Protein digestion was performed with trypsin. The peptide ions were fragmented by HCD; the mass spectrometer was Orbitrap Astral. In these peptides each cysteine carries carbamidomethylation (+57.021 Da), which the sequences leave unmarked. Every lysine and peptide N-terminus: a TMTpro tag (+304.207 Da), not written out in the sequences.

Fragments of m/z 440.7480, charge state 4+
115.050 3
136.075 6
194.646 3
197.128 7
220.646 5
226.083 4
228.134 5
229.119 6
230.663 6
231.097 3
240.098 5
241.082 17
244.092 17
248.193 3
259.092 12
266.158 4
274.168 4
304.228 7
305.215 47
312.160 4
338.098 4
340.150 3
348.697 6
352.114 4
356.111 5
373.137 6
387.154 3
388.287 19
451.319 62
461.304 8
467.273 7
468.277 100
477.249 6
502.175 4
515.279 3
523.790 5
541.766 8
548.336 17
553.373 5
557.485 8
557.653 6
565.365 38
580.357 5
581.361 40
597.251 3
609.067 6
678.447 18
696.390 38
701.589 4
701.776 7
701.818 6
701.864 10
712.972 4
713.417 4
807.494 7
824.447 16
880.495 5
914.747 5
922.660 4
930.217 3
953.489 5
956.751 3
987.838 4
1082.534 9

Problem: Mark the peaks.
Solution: [(451.32, "y1"), (565.37, "y2"), (678.45, "y3"), (807.49, "y4"), (468.28, "b1"), (581.36, "b2"), (696.39, "b3"), (824.45, "b4"), (953.49, "b5"), (1082.53, "b6"), (548.34, "y2-NH3"), (523.79, "y6-H2O^2+"), (553.37, "a2"), (880.50, "precursor^2+"), (228.13, "LN internal"), (229.12, "ID internal"), (231.10, "EE-CO internal"), (241.08, "EE-H2O internal"), (244.09, "DQ internal"), (259.09, "EE internal"), (373.14, "DQE internal"), (387.15, "QEE internal"), (502.18, "DQEE internal"), (136.08, "imm Y"), (305.22, "intact tag")]

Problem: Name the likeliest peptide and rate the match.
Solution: YIDQEELNK
Probability: 99%
Runners-up: none in contention

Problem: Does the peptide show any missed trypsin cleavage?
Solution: The peptide contains none.

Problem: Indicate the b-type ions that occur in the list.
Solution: b1, b2, b3, b4, b5 and b6.

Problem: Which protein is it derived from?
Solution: Heat shock protein HSP 90-alpha A2 (HSP90AA2P, Q14568), residues 283 to 291 (not unique: other genes encoding it, 3).

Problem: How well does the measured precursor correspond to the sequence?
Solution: The calculated m/z is 440.7485, so the error is -1.1 ppm.